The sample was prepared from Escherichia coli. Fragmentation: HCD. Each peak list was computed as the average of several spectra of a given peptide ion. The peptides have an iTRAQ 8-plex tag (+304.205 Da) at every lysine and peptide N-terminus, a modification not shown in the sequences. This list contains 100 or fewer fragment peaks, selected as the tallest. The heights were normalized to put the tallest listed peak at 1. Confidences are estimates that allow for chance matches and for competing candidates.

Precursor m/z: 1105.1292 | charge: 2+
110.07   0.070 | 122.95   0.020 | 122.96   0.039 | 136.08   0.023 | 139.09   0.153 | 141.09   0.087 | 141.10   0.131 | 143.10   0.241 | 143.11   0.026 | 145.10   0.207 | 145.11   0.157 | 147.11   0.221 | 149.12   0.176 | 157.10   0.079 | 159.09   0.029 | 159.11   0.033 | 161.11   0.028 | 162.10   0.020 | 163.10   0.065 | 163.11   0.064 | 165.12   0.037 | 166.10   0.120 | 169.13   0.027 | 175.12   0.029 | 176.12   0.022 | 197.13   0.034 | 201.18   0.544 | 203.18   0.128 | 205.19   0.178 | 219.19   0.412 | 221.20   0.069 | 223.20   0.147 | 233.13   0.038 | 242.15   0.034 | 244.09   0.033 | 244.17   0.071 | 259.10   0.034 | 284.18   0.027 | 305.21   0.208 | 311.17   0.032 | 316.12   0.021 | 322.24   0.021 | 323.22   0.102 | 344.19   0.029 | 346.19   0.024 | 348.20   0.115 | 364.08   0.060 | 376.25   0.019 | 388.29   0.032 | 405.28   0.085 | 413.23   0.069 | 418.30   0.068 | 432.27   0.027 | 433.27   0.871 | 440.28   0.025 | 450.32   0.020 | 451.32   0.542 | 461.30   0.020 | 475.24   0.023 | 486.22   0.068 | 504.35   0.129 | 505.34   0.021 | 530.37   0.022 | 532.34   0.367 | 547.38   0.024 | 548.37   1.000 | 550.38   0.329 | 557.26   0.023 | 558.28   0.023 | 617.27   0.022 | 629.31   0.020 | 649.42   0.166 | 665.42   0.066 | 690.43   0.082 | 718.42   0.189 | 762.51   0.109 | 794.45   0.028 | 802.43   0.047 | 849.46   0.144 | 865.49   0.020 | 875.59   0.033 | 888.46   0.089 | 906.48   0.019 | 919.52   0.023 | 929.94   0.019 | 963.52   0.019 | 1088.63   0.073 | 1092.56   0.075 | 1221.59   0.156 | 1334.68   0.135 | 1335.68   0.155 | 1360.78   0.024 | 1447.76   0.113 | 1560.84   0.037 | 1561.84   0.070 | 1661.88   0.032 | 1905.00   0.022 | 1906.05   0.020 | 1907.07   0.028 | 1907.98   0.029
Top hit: QVWMGGEELILTPK - near certain
PTMs: only the fixed ones | Theoretical neutral mass: 2208.2438 Da | Intensity explained: 47% | Cleavages seen: 13 of 13 | From protein: Transcriptional regulatory protein BasR (basR, P30843) | Organism: Escherichia coli | Stretches of unproven order: none
Peak assignments:
159.09 → immonium W
244.09 → GGE internal
259.10 → EE internal
305.21 → intact tag
316.12 → GEE internal
405.28 → a1
433.27 → b1
451.32 → y1
504.35 → a2
505.34 → a2 13C
530.37 → y2-H2O
532.34 → b2
548.37 → y2
649.42 → y3
690.43 → a3
718.42 → b3
762.51 → y4
849.46 → b4
875.59 → y5
906.48 → b5
963.52 → b6
1092.56 → b7
1221.59 → b8
1334.68 → b9
1335.68 → b9 13C
1360.78 → y10
1447.76 → b10
1560.84 → b11
1661.88 → b12